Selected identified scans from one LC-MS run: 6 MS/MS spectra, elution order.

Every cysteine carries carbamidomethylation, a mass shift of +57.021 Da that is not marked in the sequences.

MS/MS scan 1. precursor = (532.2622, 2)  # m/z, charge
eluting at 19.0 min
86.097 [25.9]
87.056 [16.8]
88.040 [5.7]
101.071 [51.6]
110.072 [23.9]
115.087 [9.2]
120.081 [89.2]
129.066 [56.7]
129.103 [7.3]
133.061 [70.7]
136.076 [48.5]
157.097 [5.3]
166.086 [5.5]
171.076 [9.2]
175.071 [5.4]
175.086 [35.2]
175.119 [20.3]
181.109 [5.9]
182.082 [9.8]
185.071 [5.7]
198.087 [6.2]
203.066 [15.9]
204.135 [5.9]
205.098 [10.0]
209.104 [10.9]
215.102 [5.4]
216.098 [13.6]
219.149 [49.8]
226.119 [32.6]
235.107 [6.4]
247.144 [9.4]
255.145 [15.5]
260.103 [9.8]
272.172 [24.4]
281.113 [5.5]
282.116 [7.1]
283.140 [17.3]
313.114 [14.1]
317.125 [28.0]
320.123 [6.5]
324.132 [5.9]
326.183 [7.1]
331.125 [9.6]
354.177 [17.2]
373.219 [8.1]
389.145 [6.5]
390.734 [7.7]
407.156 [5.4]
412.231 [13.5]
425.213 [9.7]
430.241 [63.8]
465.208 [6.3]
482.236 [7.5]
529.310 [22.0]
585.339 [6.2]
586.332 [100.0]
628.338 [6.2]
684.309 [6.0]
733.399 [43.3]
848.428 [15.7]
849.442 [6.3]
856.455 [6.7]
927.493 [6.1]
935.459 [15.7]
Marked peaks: 175.119 is y1; 272.172 is y2; 373.219 is y3; 430.241 is y4; 529.310 is y5; 586.332 is y6; 733.399 is y7; 848.428 is y8; 935.459 is y9; 129.066 is b2; 216.098 is b3; 331.125 is b4; 255.145 is y2-NH3; 412.231 is y4-H2O; 198.087 is b3-H2O; 313.114 is b4-H2O; 101.071 is a2; 129.103 is int(GV-CO); 157.097 is int(GV); 175.071 is int(SD-CO); 203.066 is int(SD); 205.098 is int(FG); 320.123 is int(DFG); 407.156 is int(SDFG); 88.040 is immonium D; 120.081 is immonium F
Possible sequences:
- GASDFGVGTPR (99%)
Theoretical neutral mass: 1062.5094 Da
Cleavages seen: 9 of 10
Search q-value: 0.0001
Source protein: Lipoprotein (MXAN_4344, Q1D4A6)
Observed mass: 1062.510 Da
Residues whose order the peaks leave open: G1-A2

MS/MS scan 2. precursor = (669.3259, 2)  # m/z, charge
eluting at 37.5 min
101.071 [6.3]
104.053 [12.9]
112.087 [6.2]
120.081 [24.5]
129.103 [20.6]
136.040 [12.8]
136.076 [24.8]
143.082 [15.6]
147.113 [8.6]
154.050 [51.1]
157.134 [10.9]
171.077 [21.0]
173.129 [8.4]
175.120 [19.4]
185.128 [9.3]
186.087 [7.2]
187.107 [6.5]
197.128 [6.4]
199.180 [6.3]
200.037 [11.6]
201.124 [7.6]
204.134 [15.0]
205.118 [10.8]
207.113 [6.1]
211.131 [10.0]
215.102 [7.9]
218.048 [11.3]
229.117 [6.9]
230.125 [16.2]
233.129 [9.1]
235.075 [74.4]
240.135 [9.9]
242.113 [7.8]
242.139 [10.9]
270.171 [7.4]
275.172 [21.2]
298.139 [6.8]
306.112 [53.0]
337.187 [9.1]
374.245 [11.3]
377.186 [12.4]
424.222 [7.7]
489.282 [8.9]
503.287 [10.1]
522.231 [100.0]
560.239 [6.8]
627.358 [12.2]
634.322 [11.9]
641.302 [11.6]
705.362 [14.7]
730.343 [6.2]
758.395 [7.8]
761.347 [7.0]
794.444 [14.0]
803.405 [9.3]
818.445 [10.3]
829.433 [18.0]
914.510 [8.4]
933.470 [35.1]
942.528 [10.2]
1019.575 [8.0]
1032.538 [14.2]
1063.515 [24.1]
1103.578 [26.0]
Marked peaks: 147.113 is y1; 204.134 is y2; 275.172 is y3; 503.287 is y5; 634.322 is y6; 705.362 is y7; 818.445 is y8; 933.470 is y9; 1032.538 is y10; 1103.578 is y11; 235.075 is b2; 306.112 is b3; 129.103 is y1-H2O; 187.107 is y2-NH3; 171.077 is b2-CH4SO; 242.113 is b3-CH4SO; 104.053 is immonium M
Possible sequences:
- SM(ox)AVDLAMEVAGK (99%)
Theoretical neutral mass: 1336.6367 Da
Cleavages seen: 10 of 12
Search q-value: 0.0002
Source protein: ATP synthase subunit b (atpF, Q1DF98)
Observed mass: 1336.637 Da
Residues whose order the peaks leave open: S1-M2, E9-V10

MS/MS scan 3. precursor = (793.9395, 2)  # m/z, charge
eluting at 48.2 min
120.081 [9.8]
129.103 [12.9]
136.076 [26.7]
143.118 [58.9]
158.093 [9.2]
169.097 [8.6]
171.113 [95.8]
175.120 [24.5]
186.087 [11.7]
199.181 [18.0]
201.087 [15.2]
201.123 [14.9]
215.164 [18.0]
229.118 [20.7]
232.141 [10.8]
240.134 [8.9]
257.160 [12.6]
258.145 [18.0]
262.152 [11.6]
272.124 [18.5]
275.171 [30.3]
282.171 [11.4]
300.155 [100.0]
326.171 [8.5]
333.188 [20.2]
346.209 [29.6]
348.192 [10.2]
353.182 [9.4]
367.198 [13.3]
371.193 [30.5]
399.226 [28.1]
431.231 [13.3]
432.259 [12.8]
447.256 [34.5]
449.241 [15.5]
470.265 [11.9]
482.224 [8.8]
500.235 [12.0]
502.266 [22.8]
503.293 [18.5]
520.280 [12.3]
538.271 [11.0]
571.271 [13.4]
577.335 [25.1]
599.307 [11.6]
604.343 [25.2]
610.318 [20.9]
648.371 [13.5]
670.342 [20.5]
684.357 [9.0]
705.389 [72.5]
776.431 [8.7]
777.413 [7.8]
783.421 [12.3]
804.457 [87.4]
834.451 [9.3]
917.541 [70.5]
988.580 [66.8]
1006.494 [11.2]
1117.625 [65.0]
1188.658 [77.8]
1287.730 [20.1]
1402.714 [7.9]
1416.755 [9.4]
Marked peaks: 175.120 is y1; 262.152 is y2; 333.188 is y3; 432.259 is y4; 503.293 is y5; 604.343 is y6; 705.389 is y7; 804.457 is y8; 917.541 is y9; 988.580 is y10; 1117.625 is y11; 1188.658 is y12; 1287.730 is y13; 1416.755 is y14; 171.113 is b2; 300.155 is b3; 399.226 is b4; 470.265 is b5; 599.307 is b6; 670.342 is b7; 783.421 is b8; 158.093 is y1-NH3; 143.118 is a2; 201.087 is int(AE); 201.123 is int(VT); 229.118 is int(VE); 240.134 is int(VAS-H2O); 258.145 is int(VAS); 272.124 is int(AEA); 371.193 is int(VAEA)
Possible sequences:
- AVEVAEALVTTAVASR (99%)
Theoretical neutral mass: 1585.8675 Da
Cleavages seen: 14 of 15
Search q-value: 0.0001
Source protein: Efflux transporter, HAE1 family, outer membrane efflux protein (MXAN_5030, Q1D2D8)
Observed mass: 1585.864 Da
Residues whose order the peaks leave open: A1-V2
Probable co-eluting peptide: LLGGADVQWAPIYGK/2 at m/z 794.43, with 367.198 is y3; 577.335 is y5; 648.371 is y6; 834.451 is y7

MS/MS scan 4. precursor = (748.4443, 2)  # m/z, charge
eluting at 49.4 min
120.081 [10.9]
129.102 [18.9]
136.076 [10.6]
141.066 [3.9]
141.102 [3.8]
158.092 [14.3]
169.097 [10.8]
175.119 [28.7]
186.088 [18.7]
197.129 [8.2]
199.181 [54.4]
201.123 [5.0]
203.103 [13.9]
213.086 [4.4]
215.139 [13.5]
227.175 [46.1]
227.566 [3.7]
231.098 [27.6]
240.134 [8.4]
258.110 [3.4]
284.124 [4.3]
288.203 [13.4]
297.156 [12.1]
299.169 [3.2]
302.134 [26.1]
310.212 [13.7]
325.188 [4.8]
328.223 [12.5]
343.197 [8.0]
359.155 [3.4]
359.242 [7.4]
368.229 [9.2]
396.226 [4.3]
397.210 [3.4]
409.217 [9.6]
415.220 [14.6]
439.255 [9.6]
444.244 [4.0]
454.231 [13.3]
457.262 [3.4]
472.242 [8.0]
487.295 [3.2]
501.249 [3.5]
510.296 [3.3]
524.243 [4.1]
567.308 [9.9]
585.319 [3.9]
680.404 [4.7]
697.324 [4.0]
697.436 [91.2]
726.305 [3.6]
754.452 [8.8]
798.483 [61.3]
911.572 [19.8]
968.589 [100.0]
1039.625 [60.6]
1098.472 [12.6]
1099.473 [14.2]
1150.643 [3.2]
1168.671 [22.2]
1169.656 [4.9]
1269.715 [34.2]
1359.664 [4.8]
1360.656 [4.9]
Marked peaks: 175.119 is y1; 288.203 is y2; 359.242 is y3; 487.295 is y4; 697.436 is y6; 798.483 is y7; 911.572 is y8; 968.589 is y9; 1039.625 is y10; 1168.671 is y11; 1269.715 is y12; 227.175 is b2; 328.223 is b3; 457.262 is b4; 585.319 is b6; 158.092 is y1-NH3; 310.212 is b3-H2O; 439.255 is b4-H2O; 510.296 is b5-H2O; 567.308 is b6-H2O; 680.404 is b7-H2O; 199.181 is a2; 197.129 is int(LT-H2O); 203.103 is int(TE-CO); 213.086 is int(TE-H2O); 215.139 is int(LT); 231.098 is int(TE); 258.110 is int(EAG); 284.124 is int(TEA-H2O); 302.134 is int(TEA); 343.197 is int(AGLT); 359.155 is int(TEAG); 415.220 is int(LTEA)
Possible sequences:
- LLTEAGLTPLQAIR (99%)
Theoretical neutral mass: 1494.8770 Da
Cleavages seen: 11 of 13
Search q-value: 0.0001
Source protein: M38 (Beta-aspartyl dipeptidase) family protein (MXAN_2373, Q1D9T0)
Observed mass: 1494.874 Da
Residues whose order the peaks leave open: P9-L10

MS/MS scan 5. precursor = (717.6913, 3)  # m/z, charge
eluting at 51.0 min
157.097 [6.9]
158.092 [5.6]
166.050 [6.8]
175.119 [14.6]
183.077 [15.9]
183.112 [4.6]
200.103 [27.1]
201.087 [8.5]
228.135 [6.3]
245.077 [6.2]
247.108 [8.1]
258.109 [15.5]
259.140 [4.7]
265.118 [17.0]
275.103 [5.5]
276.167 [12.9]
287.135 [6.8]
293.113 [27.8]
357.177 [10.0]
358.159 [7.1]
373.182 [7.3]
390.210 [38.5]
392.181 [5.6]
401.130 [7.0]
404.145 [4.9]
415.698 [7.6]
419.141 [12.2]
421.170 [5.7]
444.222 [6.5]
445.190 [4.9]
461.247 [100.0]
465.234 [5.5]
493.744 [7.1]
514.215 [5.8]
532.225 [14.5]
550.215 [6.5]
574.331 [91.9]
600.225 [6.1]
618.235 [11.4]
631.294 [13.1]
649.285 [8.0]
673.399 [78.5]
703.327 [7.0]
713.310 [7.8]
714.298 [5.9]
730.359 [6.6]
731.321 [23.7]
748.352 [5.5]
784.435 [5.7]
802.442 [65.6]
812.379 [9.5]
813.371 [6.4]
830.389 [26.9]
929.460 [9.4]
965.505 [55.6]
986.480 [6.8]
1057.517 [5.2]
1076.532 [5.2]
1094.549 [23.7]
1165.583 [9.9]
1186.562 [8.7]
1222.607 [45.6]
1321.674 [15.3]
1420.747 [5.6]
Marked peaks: 175.119 is y1; 276.167 is y2; 390.210 is y3; 461.247 is y4; 574.331 is y5; 673.399 is y6; 802.442 is y7; 965.505 is y8; 1094.549 is y9; 1165.583 is y10; 1222.607 is y11; 1321.674 is y12; 1420.747 is y13; 200.103 is b2; 287.135 is b3; 618.235 is b6; 731.321 is b7; 830.389 is b8; 929.460 is b9; 986.480 is b10; 1057.517 is b11; 1186.562 is b12; 158.092 is y1-NH3; 373.182 is y3-NH3; 444.222 is y4-NH3; 784.435 is y7-H2O; 1076.532 is y9-H2O; 183.077 is b2-NH3; 600.225 is b6-H2O; 713.310 is b7-H2O; 714.298 is b7-NH3; 812.379 is b8-H2O; 259.140 is a3; 703.327 is a7; 157.097 is int(VG); 201.087 is int(AE); 228.135 is int(VGA); 245.077 is int(DE); 258.109 is int(GAE); 265.118 is int(EY-CO); 275.103 is int(EY-H2O); 293.113 is int(EY); 357.177 is int(VGAE); 358.159 is int(DEI); 392.181 is int(YEV); 419.141 is int(SSDE); 421.170 is int(GAEY); 445.190 is int(SDEI)
Possible sequences:
- AQSSDEIVVGAEYEVLANTR (99%)
Theoretical neutral mass: 2150.0491 Da
Cleavages seen: 16 of 19
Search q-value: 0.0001
Observed mass: 2150.052 Da
Residues whose order the peaks leave open: A1-Q2, S4-E6

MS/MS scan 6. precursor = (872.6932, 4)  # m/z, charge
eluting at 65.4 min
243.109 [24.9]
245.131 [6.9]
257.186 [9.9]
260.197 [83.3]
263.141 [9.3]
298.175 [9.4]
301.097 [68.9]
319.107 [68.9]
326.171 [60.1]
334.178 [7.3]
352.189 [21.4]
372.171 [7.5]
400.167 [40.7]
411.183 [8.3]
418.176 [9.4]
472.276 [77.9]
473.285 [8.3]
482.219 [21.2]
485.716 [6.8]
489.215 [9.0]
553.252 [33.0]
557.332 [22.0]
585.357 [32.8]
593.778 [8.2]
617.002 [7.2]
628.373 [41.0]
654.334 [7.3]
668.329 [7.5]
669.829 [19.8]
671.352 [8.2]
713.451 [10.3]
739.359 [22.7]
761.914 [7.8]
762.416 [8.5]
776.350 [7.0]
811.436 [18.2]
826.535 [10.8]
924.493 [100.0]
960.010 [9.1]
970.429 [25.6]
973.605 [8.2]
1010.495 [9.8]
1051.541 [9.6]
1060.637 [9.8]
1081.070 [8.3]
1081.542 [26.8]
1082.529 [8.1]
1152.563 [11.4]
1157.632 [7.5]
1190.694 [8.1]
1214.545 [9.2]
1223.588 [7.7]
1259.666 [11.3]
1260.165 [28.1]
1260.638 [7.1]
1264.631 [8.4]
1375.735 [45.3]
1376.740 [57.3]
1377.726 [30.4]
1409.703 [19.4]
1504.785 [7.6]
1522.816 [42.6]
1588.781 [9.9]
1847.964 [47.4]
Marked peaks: 260.197 is y2; 472.276 is y4; 585.357 is y5; 713.451 is y6; 826.535 is y7; 973.605 is y8; 1060.637 is y9; 1375.735 is y12; 1522.816 is y13; 761.914 is y13^2; 811.436 is y14^2; 1847.964 is y16; 924.493 is y16^2; 960.010 is y17^2; 1081.070 is y20^2; 1259.666 is y23^2; 319.107 is b3; 418.176 is b4; 489.215 is b5; 970.429 is b10; 485.716 is b10^2; 1214.545 is b12; 1504.785 is y13-H2O; 301.097 is b3-H2O; 400.167 is b4-H2O; 776.350 is b16-H2O^2; 243.109 is int(GNA); 245.131 is int(PF); 326.171 is int(PEV); 411.183 is int(AMAH); 762.416 is y13^2 13C; 1260.165 is y23^2 13C; 1376.740 is y12 13C
Possible sequences:
- CASVAAMAHAPFIGNAAPEVFGEESFLKLPDLK (99%)
Theoretical neutral mass: 3486.7316 Da
Cleavages seen: 18 of 32
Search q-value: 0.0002
Source protein: Type VI secretion protein (MXAN_4808, Q1D304)
Observed mass: 3486.744 Da
Residues whose order the peaks leave open: C1-S3, A6-A10, P11-F12, G14-A16, P18-E19, G22-E24, P30-D31, L32-K33

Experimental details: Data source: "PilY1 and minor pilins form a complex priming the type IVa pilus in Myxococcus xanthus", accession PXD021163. The sample derives from Myxococcus xanthus DK 1622. The study asks how PilY1 and four minor pilins contribute to type IVa pilus extension in Myxococcus xanthus. Label-free proteomics was used on whole-cell extracts of cells grown on CTT agar and on pull-downs of tagged PilY1.3 or PilW3 against tagged GFP controls, to find interaction partners within the pilus machine. Sample details: strain: DK1622 derivative. The peptides come from proteins digested with trypsin. Spectra were acquired on Q Exactive.